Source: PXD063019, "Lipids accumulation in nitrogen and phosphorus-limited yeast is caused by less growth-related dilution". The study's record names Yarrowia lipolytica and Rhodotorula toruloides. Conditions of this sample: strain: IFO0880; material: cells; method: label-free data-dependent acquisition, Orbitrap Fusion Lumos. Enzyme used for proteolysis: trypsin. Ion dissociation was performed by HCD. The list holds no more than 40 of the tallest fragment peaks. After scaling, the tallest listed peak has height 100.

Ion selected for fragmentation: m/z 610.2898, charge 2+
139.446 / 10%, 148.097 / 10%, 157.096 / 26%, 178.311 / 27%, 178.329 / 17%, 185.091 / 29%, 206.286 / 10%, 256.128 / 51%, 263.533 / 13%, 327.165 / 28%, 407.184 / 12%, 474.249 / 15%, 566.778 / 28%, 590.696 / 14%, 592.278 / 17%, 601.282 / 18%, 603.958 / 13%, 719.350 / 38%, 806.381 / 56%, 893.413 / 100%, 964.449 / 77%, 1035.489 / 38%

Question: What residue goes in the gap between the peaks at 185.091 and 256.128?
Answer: A residue mass of 71.037, that of alanine (A), matches the observed gap of 71.037.

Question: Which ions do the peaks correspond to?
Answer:
157.10,a(2)
185.09,b(2)
256.13,b(3)
327.17,b(4)
474.25,y(4)
566.78,y(12)++
601.28,prec-H2O++
719.35,y(7)
806.38,y(8)
893.41,y(9)
964.45,y(10)
1035.49,y(11)

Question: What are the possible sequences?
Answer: SPAASSSASPAMR - 99%

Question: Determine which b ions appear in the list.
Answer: b2, b3 and b4.

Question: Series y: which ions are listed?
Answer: y4, y7, y8, y9, y10, y11 and y12.

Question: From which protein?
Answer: D-fructose-6-phosphate amidotransferase (FGENESH: predicted gene_2.173, A0A0K3C8F4, Rhodotorula toruloides), residues 910 to 922 (not unique: other genes encoding it, 2).

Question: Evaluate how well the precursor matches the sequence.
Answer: The mass error is -1.0 ppm, as the calculated m/z is 610.2904.